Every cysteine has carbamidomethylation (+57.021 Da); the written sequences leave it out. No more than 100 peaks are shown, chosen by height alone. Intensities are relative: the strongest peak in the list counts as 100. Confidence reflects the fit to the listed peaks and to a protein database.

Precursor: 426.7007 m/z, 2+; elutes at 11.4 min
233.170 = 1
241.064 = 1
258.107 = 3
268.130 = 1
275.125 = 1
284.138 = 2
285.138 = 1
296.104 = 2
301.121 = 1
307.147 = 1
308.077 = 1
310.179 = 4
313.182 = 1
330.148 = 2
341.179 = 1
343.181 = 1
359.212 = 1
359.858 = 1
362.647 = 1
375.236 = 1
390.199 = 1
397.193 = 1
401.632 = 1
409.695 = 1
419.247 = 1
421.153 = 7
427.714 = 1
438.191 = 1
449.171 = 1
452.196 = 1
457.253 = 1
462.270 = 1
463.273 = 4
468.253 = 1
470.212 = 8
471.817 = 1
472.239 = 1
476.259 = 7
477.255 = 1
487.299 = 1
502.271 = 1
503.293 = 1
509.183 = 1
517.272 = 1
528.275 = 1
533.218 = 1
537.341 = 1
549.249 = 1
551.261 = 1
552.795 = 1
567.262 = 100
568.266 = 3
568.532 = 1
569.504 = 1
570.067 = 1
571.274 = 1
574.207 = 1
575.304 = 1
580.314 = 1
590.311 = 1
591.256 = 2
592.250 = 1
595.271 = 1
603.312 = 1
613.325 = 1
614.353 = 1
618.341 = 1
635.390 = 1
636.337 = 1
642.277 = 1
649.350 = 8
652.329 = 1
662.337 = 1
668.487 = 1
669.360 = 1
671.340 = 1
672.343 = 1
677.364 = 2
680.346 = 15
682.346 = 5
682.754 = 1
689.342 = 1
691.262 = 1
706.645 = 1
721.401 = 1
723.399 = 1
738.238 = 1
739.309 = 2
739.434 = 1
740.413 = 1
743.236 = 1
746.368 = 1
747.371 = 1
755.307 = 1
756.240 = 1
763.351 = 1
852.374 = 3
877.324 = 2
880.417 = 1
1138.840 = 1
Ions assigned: b_3-H2O+ at 268.130 | y_4++ at 284.138 | y_2+ at 310.179 | y_3+ at 470.212 | y_4+ at 567.262 | y_4+ M+1 at 568.266 | y_5+ at 680.346
Match: GDIPCYK
Chance of being right: 95%
Modified residues: only the fixed ones | Calculated monoisotopic mass: 851.3847 Da | Explained intensity: 54% | Bonds covered: 4 of 6 | Protein match: Hit protein (AM587_10013258, W2JAT2) | Observed mass: 851.387 Da | Stretches of unproven order: G1-D2, Y6-K7

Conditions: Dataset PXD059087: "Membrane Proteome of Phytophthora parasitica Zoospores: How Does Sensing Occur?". Organism(s): Phytophthora nicotianae. Peptides were generated by digestion with trypsin. These spectra were measured on timsTOF Pro.